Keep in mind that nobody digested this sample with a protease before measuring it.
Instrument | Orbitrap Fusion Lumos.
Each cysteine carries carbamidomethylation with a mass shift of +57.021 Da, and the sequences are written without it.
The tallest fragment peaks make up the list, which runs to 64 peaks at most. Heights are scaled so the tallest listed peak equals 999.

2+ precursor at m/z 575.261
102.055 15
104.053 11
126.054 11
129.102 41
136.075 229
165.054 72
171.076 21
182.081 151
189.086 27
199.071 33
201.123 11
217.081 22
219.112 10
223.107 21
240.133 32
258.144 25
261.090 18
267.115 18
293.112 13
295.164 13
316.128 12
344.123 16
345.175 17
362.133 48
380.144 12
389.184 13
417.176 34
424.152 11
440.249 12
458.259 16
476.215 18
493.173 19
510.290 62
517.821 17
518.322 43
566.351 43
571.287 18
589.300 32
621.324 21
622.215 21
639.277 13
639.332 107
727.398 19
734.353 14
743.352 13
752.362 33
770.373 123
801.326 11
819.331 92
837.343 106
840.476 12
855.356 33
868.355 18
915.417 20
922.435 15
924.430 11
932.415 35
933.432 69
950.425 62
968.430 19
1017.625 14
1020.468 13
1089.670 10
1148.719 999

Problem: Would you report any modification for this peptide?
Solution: Modifications to report: none.

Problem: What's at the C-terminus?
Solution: Tyrosine (Y).

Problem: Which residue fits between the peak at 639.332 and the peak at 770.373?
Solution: Observed 131.041, residue mass 131.040, matched to methionine (M).

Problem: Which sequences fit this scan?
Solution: ESYMEKSLY, 99%

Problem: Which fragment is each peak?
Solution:
102.055: a1+
104.053: imm(M)
136.075: imm(Y)
182.081: y1+
189.086: a2+
199.071: b2-H2O+
201.123: int. SL
217.081: b2+
240.133: int. EK-H2O
258.144: int. EK
261.090: int. ME
295.164: y2+
345.175: int. EKS
362.133: b3-H2O+
380.144: b3+
389.184: int. MEK
424.152: int. YME
458.259: int. EKSL
476.215: int. MEKS
493.173: b4-H2O+
510.290: y4+
621.324: y5-H2O+
622.215: b5-H2O+
639.332: y5+
752.362: y6-H2O+
770.373: y6+
837.343: b7-H2O+
855.356: b7+
915.417: y7-H2O+
933.432: y7+
950.425: b8-H2O+
968.430: b8+
1020.468: y8+

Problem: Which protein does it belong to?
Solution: Claspin (CLSPN, Q9HAW4, Homo sapiens), residues 112 to 120.

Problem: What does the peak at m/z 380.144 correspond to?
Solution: The signal at m/z 380.144 is annotated b3+: the first 3 residues (ESY), charge 1+.

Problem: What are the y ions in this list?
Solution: y1, y2, y4, y5, y6, y7 and y8.

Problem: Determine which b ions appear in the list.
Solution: b2, b3, b7 and b8.